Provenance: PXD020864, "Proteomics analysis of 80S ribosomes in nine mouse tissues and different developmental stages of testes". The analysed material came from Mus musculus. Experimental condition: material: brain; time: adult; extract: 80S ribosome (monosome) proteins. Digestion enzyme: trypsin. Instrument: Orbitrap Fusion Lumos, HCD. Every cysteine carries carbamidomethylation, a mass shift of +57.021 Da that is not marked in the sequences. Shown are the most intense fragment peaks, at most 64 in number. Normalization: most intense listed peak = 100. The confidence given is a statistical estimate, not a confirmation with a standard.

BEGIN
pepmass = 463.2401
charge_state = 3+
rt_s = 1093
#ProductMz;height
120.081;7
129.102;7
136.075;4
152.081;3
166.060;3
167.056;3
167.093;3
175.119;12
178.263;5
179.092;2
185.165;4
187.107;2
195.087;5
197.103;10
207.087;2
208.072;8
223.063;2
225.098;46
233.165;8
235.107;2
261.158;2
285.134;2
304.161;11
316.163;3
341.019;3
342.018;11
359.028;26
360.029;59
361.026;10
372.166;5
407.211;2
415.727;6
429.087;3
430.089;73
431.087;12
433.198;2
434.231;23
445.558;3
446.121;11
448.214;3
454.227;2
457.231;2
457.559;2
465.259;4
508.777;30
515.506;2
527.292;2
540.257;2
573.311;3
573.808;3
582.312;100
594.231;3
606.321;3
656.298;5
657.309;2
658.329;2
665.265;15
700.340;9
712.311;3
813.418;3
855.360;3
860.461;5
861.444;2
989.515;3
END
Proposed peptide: SHFSVIGAREER
Match confidence: 99%
Mods: none | Chemical formula: C59H94N20O19 | Mass error: -1.4 ppm | Backbone bonds with an ion: 7 of 11 | Protein match: Cyclin-G-associated kinase (Gak, Q99KY4) | Location: 1146-1157 | Taxon: Mus musculus | Order taken from the database: I6-E10
Identified fragments: 120.081: imm F, 175.119: y1, 187.107: internal SV, 197.103: a2, 207.087: b2-H2O, 225.098: b2, 235.107: internal FS, 285.134: internal HF, 304.161: y2, 372.166: b3, 407.211: y7-NH3^2, 415.727: y7^2, 434.231: y11^3, 465.259: y8^2, 508.777: y9^2, 540.257: b5-H2O, 573.311: y10-H2O^2, 573.808: y10-H2O^2 M+1, 582.312: y10^2, 700.340: y6-NH3, 813.418: y7-NH3